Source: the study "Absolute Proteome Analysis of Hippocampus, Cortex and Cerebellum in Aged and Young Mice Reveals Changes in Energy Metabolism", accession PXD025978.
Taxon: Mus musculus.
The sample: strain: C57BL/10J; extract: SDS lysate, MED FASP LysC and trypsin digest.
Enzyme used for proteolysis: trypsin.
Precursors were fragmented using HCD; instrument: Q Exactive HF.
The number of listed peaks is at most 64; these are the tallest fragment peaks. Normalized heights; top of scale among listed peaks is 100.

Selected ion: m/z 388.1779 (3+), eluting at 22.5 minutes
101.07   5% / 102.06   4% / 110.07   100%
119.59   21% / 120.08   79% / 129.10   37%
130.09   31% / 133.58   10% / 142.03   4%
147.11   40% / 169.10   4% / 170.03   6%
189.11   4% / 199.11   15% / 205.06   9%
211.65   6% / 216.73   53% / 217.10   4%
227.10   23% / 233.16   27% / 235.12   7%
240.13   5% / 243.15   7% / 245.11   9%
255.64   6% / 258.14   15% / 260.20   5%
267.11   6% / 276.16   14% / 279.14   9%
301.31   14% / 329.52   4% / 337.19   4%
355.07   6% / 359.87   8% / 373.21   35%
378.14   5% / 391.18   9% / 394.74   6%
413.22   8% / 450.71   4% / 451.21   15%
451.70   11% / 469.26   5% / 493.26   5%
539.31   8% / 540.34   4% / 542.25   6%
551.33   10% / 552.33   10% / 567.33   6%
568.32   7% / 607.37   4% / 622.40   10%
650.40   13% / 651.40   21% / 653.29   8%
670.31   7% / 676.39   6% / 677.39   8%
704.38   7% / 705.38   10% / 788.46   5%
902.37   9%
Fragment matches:
| m/z | ion |
|---|---|
| 101.07 | Q immonium |
| 102.06 | E immonium |
| 110.07 | H immonium |
| 120.08 | F immonium |
| 129.10 | y1-H2O |
| 130.09 | y1-NH3 |
| 147.11 | y1 |
| 189.11 | IC-CO internal |
| 217.10 | IC internal |
| 233.16 | a2 |
| 243.15 | b2-H2O |
| 258.14 | y2-H2O |
| 267.11 | EH internal |
| 276.16 | y2 |
| 391.18 | y6-H2O^2 |
| 413.22 | y3 |
| 542.25 | y4 |
| 653.29 | y5-NH3 |
| 670.31 | y5 |
| 902.37 | y7 |
Interpretation: FICEQEHEK (99%)
Elemental formula: C50H75N13O17S; Theoretical neutral mass: 1161.5125 Da; Error: -0.5 ppm; Matched intensity: 49%; Source protein: Heat shock protein 105 kDa (Hsph1, Q61699); Location: 657-665; Species: Mus musculus; Neutral mass: 1161.512 Da; Residues the ladder does not order: F1-I2, C3-E4